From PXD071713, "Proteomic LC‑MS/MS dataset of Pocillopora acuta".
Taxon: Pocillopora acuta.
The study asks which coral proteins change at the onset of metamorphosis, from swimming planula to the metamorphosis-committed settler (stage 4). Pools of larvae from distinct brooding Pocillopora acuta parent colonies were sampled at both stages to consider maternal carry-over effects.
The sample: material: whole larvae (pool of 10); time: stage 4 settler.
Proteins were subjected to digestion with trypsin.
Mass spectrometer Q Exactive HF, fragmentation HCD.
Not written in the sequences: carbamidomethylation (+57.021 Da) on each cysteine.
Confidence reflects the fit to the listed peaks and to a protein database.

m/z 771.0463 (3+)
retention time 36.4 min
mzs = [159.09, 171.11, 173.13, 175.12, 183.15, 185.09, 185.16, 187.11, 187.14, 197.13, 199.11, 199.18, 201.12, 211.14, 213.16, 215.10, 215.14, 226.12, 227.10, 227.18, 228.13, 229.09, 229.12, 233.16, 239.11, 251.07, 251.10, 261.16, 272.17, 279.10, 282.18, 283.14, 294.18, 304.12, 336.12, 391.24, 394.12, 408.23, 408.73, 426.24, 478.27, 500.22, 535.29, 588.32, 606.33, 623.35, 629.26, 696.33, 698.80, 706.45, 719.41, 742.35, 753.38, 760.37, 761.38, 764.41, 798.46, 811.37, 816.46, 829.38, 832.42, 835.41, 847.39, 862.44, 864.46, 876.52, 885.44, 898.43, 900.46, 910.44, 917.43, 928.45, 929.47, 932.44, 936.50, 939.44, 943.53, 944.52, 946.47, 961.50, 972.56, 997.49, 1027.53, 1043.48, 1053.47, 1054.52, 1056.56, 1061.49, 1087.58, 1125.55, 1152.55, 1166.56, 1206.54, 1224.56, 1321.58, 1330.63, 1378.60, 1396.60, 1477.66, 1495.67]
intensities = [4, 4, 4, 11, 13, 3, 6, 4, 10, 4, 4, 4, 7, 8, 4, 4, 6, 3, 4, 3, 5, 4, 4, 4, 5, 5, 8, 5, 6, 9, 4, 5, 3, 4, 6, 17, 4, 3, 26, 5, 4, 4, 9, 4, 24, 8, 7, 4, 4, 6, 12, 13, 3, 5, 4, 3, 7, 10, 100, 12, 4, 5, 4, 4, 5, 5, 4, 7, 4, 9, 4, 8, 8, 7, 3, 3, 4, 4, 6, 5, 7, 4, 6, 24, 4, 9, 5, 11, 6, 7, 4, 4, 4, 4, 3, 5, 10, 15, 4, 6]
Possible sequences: {"EPGPHELSVDYDGVPLAGSPFK": "confident, 99%"}
Mods: none | Share of listed intensity explained: 63% | Backbone bonds with an ion: 15 of 21 | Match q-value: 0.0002 | Observed mass: 2310.117 Da
Peak annotations:
- 173.13: internal-LS-CO
- 183.15: internal-PL-CO
- 185.09: internal-SP
- 187.11: internal-SV
- 197.13: internal-VP
- 199.11: a2
- 201.12: internal-LS
- 211.14: internal-PL
- 215.10: internal-VD
- 227.10: b2
- 251.10: internal-DY-CO
- 279.10: internal-DY
- 282.18: internal-PLA
- 294.18: y2
- 336.12: internal-YDG
- 391.24: y3
- 394.12: internal-DYD
- 408.73: y8(2+)
- 426.24: internal-PLAGS
- 478.27: y4
- 500.22: b5-H2O
- 535.29: y5
- 588.32: y6-H2O
- 606.33: y6
- 629.26: b6-H2O
- 698.80: b13(2+)
- 719.41: y7
- 742.35: b7-H2O
- 760.37: b7
- 798.46: y8-H2O
- 816.46: y8
- 829.38: b8-H2O
- 847.39: b8
- 917.43: b18(2+)
- 928.45: b9-H2O
- 946.47: b9
- 972.56: y10
- 1043.48: b10-H2O
- 1061.49: b10
- 1087.58: y11
- 1206.54: b11-H2O
- 1224.56: b11
- 1321.58: b12-H2O
- 1378.60: b13-H2O
- 1396.60: b13
- 1477.66: b14-H2O
- 1495.67: b14